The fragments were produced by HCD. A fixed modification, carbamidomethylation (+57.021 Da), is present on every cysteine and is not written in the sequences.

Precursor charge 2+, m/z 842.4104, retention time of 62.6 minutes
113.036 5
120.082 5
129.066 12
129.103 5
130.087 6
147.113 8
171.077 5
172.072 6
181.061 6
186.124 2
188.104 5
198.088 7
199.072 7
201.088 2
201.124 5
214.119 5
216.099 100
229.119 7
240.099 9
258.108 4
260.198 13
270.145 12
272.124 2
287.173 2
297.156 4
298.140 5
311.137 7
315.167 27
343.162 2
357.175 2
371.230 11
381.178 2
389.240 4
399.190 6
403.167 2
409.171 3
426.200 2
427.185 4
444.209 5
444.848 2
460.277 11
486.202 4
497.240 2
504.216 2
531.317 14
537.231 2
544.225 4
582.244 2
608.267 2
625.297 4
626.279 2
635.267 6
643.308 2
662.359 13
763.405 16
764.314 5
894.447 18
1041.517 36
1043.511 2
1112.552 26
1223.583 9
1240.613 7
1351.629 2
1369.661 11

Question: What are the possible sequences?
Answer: TNVEQAFMTMAAEIK - secure

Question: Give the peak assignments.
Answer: 120.082 imm(F), 129.103 y1-H2O, 130.087 y1-NH3, 147.113 y1, 186.124 int. NV-CO, 188.104 a2, 198.088 b2-H2O, 199.072 b2-NH3, 201.088 int. AE, 201.124 int. VE-CO, 214.119 int. NV, 216.099 b2, 229.119 int. VE, 240.099 int. EQ-H2O, 258.108 int. EQ, 260.198 y2, 272.124 int. AAE, 287.173 a3, 297.156 b3-H2O, 298.140 b3-NH3, 315.167 b3, 343.162 int. NVE, 357.175 int. VEQ, 371.230 y3-H2O, 389.240 y3, 403.167 int. MAAE, 426.200 b4-H2O, 427.185 b4-NH3, 444.209 b4, 460.277 y4, 531.317 y5, 625.297 b6-H2O, 626.279 b6-NH3, 643.308 b6, 662.359 y6, 763.405 y7, 894.447 y8, 1041.517 y9, 1112.552 y10, 1223.583 y11-NH3, 1240.613 y11, 1369.661 y12

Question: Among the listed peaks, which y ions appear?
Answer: y1, y2, y3, y4, y5, y6, y7, y8, y9, y10, y11 and y12.

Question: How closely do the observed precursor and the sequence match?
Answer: The calculated m/z comes out at 842.4077, for an error of +3.2 ppm.

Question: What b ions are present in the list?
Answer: b2, b3, b4 and b6.